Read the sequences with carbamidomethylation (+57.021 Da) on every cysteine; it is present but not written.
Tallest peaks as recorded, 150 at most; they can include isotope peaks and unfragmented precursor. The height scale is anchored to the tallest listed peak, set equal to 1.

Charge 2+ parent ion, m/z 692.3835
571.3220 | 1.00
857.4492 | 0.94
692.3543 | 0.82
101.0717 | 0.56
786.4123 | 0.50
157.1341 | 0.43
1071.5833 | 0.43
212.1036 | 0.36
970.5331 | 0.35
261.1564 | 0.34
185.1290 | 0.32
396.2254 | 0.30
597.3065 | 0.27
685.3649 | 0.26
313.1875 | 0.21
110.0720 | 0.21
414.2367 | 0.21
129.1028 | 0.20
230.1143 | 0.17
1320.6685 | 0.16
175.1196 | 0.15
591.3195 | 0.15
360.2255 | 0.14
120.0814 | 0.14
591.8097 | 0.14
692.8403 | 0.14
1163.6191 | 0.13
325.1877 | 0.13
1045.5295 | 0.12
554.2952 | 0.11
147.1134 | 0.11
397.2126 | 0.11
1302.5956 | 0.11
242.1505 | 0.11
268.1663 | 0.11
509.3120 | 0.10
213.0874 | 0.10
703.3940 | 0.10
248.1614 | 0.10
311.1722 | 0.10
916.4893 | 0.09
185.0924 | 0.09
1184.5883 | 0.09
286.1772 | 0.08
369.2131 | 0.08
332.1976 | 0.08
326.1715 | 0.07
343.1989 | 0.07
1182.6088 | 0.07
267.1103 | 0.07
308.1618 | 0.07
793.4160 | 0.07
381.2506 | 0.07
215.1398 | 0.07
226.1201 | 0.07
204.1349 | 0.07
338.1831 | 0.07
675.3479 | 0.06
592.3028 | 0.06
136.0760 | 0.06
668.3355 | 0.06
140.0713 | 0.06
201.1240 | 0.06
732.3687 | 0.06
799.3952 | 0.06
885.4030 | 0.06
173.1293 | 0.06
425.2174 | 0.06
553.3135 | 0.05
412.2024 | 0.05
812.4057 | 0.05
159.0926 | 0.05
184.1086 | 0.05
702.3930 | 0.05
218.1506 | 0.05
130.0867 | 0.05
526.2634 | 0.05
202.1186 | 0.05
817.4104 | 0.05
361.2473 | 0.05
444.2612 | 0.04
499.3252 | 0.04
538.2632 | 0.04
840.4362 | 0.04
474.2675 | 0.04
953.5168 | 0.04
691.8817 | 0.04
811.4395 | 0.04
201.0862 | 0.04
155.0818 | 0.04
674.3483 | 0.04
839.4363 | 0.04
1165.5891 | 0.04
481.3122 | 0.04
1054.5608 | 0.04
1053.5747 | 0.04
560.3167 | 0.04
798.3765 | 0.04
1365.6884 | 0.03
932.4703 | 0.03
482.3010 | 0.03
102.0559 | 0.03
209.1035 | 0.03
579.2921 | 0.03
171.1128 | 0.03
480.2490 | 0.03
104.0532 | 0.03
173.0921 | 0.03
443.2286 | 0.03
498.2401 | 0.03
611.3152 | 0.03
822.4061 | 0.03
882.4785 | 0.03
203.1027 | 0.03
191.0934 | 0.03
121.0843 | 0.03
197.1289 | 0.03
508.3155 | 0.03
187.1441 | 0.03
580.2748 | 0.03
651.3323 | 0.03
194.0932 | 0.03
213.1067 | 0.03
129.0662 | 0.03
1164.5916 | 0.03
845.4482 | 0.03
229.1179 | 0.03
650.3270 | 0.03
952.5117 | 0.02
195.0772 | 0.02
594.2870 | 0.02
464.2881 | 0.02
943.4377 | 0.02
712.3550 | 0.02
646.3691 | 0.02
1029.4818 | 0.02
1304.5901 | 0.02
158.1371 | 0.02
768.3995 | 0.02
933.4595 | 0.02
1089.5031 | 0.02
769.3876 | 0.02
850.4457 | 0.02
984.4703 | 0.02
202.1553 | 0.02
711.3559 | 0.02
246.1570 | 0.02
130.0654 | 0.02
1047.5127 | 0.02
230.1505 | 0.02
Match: ALQTLATNPNVGGK (0.99)
PTMs: none; Calculated mass: 1382.7518 Da; Cleavages seen: 12 of 13; Organism: Streptomyces rimosus
Ions assigned: 571.32: y6; 857.45: y9; 101.07: immonium Q; 786.41: y8; 157.13: a2; 1071.58: y11; 212.10: NP internal; 970.53: y10; 261.16: y3; 185.13: b2; 396.23: b4-H2O; 685.36: y7; 313.19: b3; 414.24: b4; 129.10: y1-H2O; 230.11: QT internal; 591.32: y12-H2O++; 360.23: y4; 591.81: y12-NH3++; 1163.62: b12-NH3; 554.30: y6-NH3; 147.11: y1; 397.21: b4-NH3; 242.15: LQ internal; 268.17: TLA-H2O internal; 509.31: b5-H2O; 311.17: PNV internal; 286.18: TLA internal; 343.20: y4-NH3; 1182.61: y12-NH3; 215.14: TL internal; 204.13: y2; 668.34: y7-NH3; 425.22: NPNV internal; 184.11: NP-CO internal; 130.09: y1-NH3; 202.12: QT-CO internal; 474.27: y5; 953.52: y10-NH3; 155.08: AT-H2O internal; 839.44: y9-H2O; 1054.56: y11-NH3; 1053.57: y11-H2O; 173.09: AT internal; 197.13: TL-H2O internal; 187.14: TL-CO internal; 213.11: NP internal 13C; 158.14: a2 13C; 768.40: y8-H2O; 769.39: y8-NH3

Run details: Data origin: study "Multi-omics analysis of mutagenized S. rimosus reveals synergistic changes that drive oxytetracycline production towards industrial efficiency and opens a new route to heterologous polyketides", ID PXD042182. The sample was prepared from Streptomyces rimosus subsp. rimosus. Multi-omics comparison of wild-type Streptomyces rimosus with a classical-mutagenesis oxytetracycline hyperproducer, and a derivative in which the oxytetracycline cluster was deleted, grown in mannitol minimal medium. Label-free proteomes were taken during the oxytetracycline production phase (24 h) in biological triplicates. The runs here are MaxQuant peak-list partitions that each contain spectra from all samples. Sample conditions: material: cells. Enzyme used for proteolysis: trypsin. MS/MS acquired on Q Exactive HF. Peaks come from MaxQuant's processed lists, in which most multiply charged fragments are given as 1+.